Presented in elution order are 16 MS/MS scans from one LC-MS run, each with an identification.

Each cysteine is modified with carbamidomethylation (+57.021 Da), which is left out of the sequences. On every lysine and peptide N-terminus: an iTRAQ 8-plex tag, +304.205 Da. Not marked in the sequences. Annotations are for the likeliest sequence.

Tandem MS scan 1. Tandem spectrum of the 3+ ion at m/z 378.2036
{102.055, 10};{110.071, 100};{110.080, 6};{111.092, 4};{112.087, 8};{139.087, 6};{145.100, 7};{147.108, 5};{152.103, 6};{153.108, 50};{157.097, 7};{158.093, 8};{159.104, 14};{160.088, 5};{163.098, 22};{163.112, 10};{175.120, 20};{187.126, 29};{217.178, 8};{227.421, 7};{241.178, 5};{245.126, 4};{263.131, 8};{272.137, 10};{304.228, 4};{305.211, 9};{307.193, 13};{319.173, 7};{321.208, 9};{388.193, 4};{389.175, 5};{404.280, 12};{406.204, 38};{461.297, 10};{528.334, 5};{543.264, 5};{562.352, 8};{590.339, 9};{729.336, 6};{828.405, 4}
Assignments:
ion	m/z
y1	175.120
y3	319.173
y3²⁺	160.088
y4	406.204
y5	543.264
y5²⁺	272.137
y7	729.336
b1	404.280
b2	461.297
b3	590.339
y1-NH3	158.093
y2-NH3	245.126
y4-H2O	388.193
y4-NH3	389.175
y5-H2O²⁺	263.131
a3	562.352
imm E	102.055
imm H	110.071
imm R-NH3	112.087
whole tag	305.211
Call: VGEHSGSR
P(correct): 99%

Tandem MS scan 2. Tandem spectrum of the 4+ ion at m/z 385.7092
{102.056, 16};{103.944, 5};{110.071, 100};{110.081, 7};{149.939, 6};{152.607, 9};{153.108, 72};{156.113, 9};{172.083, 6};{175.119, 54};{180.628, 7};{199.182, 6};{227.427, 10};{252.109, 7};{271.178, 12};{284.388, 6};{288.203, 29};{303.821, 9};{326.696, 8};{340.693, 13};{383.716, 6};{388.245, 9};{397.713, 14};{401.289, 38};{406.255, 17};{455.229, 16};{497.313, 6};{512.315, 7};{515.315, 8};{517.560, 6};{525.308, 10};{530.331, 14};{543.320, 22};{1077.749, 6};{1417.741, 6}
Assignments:
ion	m/z
y1	175.119
y2	288.203
y3	401.289
y4	530.331
b2	543.320
b3²⁺	340.693
b4²⁺	397.713
b5²⁺	455.229
b5³⁺	303.821
y2-NH3	271.178
y4-H2O	512.315
b2-H2O	525.308
int(HN)	252.109
imm E	102.056
imm H	110.071
Call: THHNDTELIR
P(correct): 99%

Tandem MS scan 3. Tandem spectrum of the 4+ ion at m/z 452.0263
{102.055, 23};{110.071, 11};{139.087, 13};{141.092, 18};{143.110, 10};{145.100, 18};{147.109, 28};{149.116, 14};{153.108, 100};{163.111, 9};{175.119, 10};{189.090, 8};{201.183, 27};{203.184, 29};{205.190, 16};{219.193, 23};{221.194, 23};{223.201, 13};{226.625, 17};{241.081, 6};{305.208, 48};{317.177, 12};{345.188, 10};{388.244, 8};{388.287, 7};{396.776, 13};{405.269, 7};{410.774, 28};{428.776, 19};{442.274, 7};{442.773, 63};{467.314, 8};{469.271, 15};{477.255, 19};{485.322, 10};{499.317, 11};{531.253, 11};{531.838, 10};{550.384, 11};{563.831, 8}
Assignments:
ion	m/z
y2	550.384
b2²⁺	442.773
b3²⁺	499.317
b4²⁺	563.831
imm E	102.055
Call: M(+15.99)KIEEVK
P(correct): 90%

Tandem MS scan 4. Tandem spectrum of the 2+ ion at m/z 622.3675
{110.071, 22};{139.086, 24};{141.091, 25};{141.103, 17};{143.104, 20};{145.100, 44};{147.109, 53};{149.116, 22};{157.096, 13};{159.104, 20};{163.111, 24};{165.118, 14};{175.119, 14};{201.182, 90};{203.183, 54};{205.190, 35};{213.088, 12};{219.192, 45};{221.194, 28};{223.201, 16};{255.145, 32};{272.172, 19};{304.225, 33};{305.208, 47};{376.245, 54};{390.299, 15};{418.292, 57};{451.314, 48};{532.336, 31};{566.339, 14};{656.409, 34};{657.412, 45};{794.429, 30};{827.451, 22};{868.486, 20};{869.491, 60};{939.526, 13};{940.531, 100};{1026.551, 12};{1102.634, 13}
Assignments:
ion	m/z
y1	175.119
y2	272.172
y6	656.409
y8	868.486
b1	376.245
y2-NH3	255.145
Call: APDVATLPR
P(correct): 90%

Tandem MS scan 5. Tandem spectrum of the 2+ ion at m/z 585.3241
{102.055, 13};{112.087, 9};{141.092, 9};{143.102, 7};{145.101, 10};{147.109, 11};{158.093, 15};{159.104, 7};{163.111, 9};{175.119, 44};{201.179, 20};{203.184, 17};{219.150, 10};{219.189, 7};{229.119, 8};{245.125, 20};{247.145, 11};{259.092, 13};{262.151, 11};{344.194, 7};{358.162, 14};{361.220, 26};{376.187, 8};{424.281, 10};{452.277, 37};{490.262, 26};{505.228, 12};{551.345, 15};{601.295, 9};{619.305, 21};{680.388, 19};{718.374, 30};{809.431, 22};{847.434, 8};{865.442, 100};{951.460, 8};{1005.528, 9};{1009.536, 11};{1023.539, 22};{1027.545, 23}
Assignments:
ion	m/z
y1	175.119
y2	262.151
y3	361.220
y4	490.262
y5	619.305
y6	718.374
b1	452.277
b2	551.345
b3	680.388
b4	809.431
y1-NH3	158.093
y2-NH3	245.125
y3-NH3	344.194
y5-H2O	601.295
int(VE)	229.119
int(EE)	259.092
int(VEE)	358.162
imm E	102.055
imm R-NH3	112.087
Call: FVEEVSR
P(correct): 99%

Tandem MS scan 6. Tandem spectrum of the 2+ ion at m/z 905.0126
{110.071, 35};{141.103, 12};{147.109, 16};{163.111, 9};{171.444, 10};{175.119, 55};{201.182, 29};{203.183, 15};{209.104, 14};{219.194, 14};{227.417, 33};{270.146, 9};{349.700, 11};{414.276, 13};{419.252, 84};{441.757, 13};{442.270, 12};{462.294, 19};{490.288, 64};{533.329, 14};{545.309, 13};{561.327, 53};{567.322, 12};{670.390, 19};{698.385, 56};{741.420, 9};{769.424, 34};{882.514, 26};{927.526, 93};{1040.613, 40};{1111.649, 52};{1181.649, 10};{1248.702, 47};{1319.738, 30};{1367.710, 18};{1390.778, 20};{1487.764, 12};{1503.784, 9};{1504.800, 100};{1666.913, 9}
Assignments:
ion	m/z
y1	175.119
y5	545.309
y9	927.526
y10	1040.613
y11	1111.649
y12	1248.702
y13	1319.738
y14	1390.778
b1	419.252
b2	490.288
b3	561.327
b4	698.385
b5	769.424
b6	882.514
y7-H2O	741.420
b9-H2O²⁺	567.322
a2	462.294
a3	533.329
a4	670.390
int(AH)	209.104
int(PAT)	270.146
imm H	110.071
Call: NAAHALPATLGALER
P(correct): 99%

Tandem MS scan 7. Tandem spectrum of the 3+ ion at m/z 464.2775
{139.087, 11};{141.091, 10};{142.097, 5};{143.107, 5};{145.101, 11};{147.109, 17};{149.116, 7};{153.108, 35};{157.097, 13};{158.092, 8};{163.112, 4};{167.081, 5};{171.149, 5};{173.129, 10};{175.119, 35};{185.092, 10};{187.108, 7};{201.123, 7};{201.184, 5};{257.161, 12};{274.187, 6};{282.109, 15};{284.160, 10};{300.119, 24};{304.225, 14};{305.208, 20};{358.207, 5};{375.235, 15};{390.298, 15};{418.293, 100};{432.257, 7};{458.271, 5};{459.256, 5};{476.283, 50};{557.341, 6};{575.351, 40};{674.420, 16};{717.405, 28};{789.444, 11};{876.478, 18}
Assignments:
ion	m/z
y1	175.119
y2	274.187
y3	375.235
y4	476.283
y5	575.351
y6	674.420
y7	789.444
y8	876.478
b1	418.293
b4	717.405
y1-NH3	158.092
y2-NH3	257.161
y3-NH3	358.207
y4-NH3	459.256
y5-H2O	557.341
a1	390.298
parent-H2O³⁺	458.271
int(PS-CO)	157.097
int(PS-H2O)	167.081
int(VT-CO)	173.129
int(PS)	185.092
int(VT)	201.123
int(PSD-H2O)	282.109
int(PSD)	300.119
Call: LPSDVVTTVR
P(correct): 99%

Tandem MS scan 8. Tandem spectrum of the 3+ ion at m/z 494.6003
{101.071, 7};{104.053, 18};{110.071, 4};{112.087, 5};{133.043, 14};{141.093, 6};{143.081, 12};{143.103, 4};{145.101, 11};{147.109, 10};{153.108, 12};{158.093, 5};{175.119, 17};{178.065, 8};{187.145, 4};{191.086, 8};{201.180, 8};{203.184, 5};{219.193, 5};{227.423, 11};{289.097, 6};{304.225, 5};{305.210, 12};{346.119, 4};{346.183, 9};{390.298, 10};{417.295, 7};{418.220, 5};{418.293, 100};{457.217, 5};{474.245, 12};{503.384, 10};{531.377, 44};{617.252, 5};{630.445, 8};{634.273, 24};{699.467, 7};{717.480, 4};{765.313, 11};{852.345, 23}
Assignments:
ion	m/z
y1	175.119
y3	346.183
y4	474.245
y5	634.273
y6	765.313
y7	852.345
b1	418.293
b2	531.377
b3	630.445
b4	717.480
y1-NH3	158.093
y4-NH3	457.217
y5-NH3	617.252
b4-H2O	699.467
a1	390.298
a2	503.384
int(CQ)	289.097
int(CQG)	346.119
imm Q	101.071
imm M	104.053
imm R-NH3	112.087
imm C(cam)	133.043
Call: LLVSMCQGNR
P(correct): 99%

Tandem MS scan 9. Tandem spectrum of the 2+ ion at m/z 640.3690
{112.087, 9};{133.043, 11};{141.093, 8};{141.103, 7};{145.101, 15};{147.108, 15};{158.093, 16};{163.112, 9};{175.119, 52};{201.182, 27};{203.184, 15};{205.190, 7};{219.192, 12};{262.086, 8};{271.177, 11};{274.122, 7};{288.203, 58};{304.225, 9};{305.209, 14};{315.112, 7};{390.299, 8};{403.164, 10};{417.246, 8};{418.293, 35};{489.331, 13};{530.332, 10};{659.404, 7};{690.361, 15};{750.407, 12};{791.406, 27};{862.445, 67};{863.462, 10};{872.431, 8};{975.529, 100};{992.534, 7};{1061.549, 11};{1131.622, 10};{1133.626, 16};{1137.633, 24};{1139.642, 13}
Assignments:
ion	m/z
y1	175.119
y2	288.203
y3	417.246
y4	530.332
y5	690.361
y6	791.406
y7	862.445
b1	418.293
b2	489.331
b4	750.407
b6	992.534
y1-NH3	158.093
y2-NH3	271.177
a1	390.299
int(TC)	262.086
int(CL)	274.122
int(CLE)	403.164
imm R-NH3	112.087
imm C(cam)	133.043
Call: IATCLELR
P(correct): 99%

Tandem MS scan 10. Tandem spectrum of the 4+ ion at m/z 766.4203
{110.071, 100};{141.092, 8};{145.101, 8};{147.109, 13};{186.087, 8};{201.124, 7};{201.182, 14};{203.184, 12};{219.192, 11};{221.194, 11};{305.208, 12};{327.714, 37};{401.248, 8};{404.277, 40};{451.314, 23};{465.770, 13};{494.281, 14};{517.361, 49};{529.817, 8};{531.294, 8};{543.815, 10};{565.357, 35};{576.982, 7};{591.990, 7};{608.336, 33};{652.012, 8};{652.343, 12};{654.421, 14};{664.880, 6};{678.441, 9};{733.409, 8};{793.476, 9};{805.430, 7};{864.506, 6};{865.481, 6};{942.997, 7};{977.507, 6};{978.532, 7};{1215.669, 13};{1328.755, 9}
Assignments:
ion	m/z
y1	451.314
y2	565.357
y3	678.441
y4	793.476
y5	864.506
b1	404.277
b2	517.361
b3	654.421
b3²⁺	327.714
b4²⁺	401.248
b5²⁺	465.770
b6²⁺	494.281
b7²⁺	543.815
b8	1215.669
b8²⁺	608.336
b9	1328.755
b9²⁺	664.880
b10²⁺	733.409
b12²⁺	805.430
b14²⁺	942.997
b15-H2O²⁺	977.507
int(NA)	186.087
int(SL)	201.124
imm H	110.071
Call: VLHFEGVEIHSGFQSLNADINK
P(correct): 99%

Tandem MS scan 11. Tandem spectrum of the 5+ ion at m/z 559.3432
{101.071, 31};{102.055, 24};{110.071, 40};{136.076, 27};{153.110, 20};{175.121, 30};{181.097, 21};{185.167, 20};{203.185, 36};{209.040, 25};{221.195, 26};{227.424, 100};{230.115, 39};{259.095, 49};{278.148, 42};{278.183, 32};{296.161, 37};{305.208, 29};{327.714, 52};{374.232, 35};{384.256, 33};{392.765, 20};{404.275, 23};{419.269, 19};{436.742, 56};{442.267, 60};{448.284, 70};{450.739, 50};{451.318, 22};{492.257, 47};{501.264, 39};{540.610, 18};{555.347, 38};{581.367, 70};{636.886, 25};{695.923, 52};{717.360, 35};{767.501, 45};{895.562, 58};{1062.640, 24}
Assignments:
ion	m/z
y1	175.121
y6	1062.640
y7²⁺	581.367
y9²⁺	695.923
b1	442.267
b2	555.347
b2²⁺	278.183
b3²⁺	327.714
b4	767.501
b4²⁺	384.256
b5	895.562
b5²⁺	448.284
y8-NH3²⁺	636.886
int(PPT-H2O)	278.148
int(PPT)	296.161
imm Q	101.071
imm E	102.055
imm H	110.071
Call: HIVLQPPTIVTQVIEVNKR
P(correct): 99%

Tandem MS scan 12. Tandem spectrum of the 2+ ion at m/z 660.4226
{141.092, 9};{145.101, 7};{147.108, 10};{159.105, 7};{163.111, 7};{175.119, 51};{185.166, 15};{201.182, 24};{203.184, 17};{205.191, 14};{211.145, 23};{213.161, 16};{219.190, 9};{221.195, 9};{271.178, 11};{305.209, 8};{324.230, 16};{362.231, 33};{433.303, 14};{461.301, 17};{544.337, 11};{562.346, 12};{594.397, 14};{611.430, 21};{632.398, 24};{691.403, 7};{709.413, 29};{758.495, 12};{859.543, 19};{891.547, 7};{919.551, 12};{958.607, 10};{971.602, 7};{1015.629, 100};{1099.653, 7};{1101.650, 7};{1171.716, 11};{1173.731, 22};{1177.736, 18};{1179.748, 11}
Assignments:
ion	m/z
y1	175.119
y5	611.430
y6	758.495
y7	859.543
y8	958.607
b1	362.231
b2	461.301
b3	562.346
b4	709.413
b6	919.551
y2-NH3	271.178
y5-NH3	594.397
b3-H2O	544.337
b4-H2O	691.403
a2	433.303
int(PL)	211.145
int(PLI)	324.230
Call: GVTFPLIIR
P(correct): 99%

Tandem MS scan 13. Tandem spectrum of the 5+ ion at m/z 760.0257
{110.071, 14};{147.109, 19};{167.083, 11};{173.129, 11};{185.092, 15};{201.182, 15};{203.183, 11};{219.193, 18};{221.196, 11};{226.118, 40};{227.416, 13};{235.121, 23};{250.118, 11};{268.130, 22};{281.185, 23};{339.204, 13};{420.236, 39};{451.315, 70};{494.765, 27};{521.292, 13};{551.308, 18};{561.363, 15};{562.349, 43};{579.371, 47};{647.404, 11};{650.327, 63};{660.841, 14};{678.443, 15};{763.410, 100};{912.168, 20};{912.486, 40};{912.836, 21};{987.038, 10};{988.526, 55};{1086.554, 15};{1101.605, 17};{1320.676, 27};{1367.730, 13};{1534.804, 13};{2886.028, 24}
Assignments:
ion	m/z
y1	451.315
y2	579.371
y3	678.443
b2	521.292
b3	650.327
b4	763.410
b6	988.526
b7	1101.605
b15²⁺	987.038
b22²⁺	1367.730
b22³⁺	912.168
y2-H2O	561.363
y2-NH3	562.349
int(PS-H2O)	167.083
int(PS)	185.092
int(PQ)	226.118
int(LPQ)	339.204
imm H	110.071
Call: TDELPQLVTLPHPNLHGPEILDVPSTVQK
P(correct): 90%

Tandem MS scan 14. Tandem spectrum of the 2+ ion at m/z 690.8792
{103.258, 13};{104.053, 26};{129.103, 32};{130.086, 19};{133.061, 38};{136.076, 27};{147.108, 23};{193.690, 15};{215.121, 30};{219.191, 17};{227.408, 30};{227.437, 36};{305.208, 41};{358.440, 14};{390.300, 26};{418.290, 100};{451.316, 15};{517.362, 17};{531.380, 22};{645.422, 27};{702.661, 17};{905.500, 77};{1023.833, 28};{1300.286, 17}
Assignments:
ion	m/z
y1	133.061
b1	418.290
b2	517.362
b3	645.422
b5	905.500
a1	390.300
imm M	104.053
whole tag	305.208
Call: LVQMEVLMN
P(correct): 98%

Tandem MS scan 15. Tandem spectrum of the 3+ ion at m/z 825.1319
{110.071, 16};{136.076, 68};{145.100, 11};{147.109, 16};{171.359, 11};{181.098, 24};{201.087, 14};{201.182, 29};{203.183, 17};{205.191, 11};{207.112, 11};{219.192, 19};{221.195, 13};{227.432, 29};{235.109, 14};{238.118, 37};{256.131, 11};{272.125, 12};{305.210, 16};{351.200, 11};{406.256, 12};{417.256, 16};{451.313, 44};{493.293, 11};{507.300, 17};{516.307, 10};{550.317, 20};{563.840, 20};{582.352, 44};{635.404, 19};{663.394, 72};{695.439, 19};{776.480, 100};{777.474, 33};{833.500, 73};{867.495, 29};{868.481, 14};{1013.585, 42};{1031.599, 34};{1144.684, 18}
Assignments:
ion	m/z
y1	451.313
y2	582.352
y3	695.439
y5	867.495
b1	406.256
b2	493.293
b3	550.317
b4	663.394
b5	776.480
b6	833.500
b8	1031.599
b9	1144.684
b8-H2O	1013.585
a4	635.404
int(AE)	201.087
int(YA-CO)	207.112
int(YA)	235.109
int(VGD)	272.125
imm Y	136.076
whole tag	305.210
Call: TSGLLGPTLYAEVGDIMK
P(correct): 99%

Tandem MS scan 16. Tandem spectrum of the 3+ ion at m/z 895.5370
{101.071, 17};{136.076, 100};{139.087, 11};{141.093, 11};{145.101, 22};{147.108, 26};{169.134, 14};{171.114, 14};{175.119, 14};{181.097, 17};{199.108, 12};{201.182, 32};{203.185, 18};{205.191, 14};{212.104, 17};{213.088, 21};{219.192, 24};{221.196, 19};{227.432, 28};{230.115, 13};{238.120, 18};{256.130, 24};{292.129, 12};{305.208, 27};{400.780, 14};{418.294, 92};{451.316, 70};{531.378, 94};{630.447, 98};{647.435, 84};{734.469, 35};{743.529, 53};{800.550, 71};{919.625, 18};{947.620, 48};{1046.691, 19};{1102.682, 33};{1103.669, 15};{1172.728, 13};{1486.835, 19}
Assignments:
ion	m/z
y1	451.316
y3	647.435
y4	734.469
b1	418.294
b2	531.378
b3	630.447
b4	743.529
b5	800.550
b6	947.620
b7	1046.691
b9-H2O	1172.728
a6	919.625
int(IG)	171.114
int(TP-H2O)	181.097
int(TP)	199.108
int(PTG)	256.130
int(YQ)	292.129
imm Q	101.071
imm Y	136.076
Call: LIVIGFVSGYQTPTGLSPVK
P(correct): 90%

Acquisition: Taxon: Capra hircus. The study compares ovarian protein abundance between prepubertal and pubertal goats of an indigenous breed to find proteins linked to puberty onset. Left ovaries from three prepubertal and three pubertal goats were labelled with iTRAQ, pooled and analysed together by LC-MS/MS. Experimental condition: strain: Anhui white goat; material: ovary; itraq mix: prepubertal and pubertal ovaries. The enzyme used for digestion was trypsin. Instrument of acquisition: Q Exactive HF.